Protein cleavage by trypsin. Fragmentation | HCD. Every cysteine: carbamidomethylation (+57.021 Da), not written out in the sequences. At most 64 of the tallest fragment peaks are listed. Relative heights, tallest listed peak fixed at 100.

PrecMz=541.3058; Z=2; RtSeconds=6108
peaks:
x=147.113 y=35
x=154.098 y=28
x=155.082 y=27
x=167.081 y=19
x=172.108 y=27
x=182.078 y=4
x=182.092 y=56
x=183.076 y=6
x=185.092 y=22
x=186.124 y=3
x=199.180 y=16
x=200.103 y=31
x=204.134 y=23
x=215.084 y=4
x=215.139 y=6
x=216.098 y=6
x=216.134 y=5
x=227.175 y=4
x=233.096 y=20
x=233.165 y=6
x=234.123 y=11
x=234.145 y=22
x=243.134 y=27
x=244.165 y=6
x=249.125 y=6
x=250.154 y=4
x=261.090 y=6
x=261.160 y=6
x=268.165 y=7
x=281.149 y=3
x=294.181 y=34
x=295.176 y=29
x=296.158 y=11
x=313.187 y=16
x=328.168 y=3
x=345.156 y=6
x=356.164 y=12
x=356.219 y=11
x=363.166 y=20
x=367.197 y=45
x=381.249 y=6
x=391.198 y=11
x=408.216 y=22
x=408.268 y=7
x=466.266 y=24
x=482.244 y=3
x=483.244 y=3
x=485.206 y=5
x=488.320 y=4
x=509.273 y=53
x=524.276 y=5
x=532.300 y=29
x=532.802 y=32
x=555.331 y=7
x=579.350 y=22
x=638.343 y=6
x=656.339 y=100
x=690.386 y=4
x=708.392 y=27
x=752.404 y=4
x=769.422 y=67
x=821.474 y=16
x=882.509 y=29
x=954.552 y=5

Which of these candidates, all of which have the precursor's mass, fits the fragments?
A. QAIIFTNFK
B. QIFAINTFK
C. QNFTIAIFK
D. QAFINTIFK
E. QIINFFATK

Answer: A
The counts of b and y ions that match are 8 for A, 3 for B, 2 for C, 4 for D and 2 for E.

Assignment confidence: 99%
Ion assignments:
y5: 656.339
y6: 769.422
b2-H2O: 182.092
y4: 509.273
y1: 147.113
y2: 294.181
prec-H2O^2+ iso1: 532.802
b2: 200.103
prec-H2O^2+: 532.300
y7: 882.509
b3-H2O: 295.176
a2: 172.108
int FTN: 363.166
int II-CO: 199.180
b3: 313.187
y3-NH3: 391.198
b3-NH3: 296.158
b5-H2O: 555.331
int IF-CO: 233.165
int IF: 261.160
int TN: 216.098
int FTN-H2O: 345.156
int FT: 249.125
b2-NH3: 183.076
int II: 227.175
y6-NH3: 752.404
Another precursor seems to contribute: EMLEIVYGK (2+, m/z 541.28): y2 204.134, b2 261.090, y3 367.197, y4 466.266, y5 579.350, y6 708.392, y7 821.474